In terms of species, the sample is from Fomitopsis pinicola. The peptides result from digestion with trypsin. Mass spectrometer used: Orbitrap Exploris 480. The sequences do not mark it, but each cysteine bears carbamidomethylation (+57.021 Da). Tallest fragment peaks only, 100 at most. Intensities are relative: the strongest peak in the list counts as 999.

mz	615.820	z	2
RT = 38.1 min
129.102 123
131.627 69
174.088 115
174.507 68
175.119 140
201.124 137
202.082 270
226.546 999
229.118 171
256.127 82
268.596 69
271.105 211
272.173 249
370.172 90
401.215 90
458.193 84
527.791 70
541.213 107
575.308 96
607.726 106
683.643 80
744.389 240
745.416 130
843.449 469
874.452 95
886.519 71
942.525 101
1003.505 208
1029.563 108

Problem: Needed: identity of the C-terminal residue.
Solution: Arginine, symbol R.

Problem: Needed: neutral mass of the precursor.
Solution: That works out to 1229.625 Da: (m/z − 1.00728) × 2.

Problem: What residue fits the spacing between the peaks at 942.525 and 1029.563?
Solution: A gap of 87.038 fits serine (S), residue mass 87.032.

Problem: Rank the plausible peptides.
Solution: NSSVVELTEPR (very strong)

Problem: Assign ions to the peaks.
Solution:
- y1, 175.119
- y2, 272.173
- y3, 401.215
- y6, 744.389
- y7, 843.449
- y8, 942.525
- y9, 1029.563
- b2, 202.082
- b3-H2O, 271.105
- b4-H2O, 370.172
- a2, 174.088
- internal-VE-CO, 201.124
- internal-VE, 229.118

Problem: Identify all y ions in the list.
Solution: y1, y2, y3, y6, y7, y8 and y9.

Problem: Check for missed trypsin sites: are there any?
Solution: No.

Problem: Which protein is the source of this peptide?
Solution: Uncharacterized protein (FOMPIDRAFT_1029582, S8FK28, Fomitopsis schrenkii), residues 221 to 231.

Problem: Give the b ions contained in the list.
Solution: b2.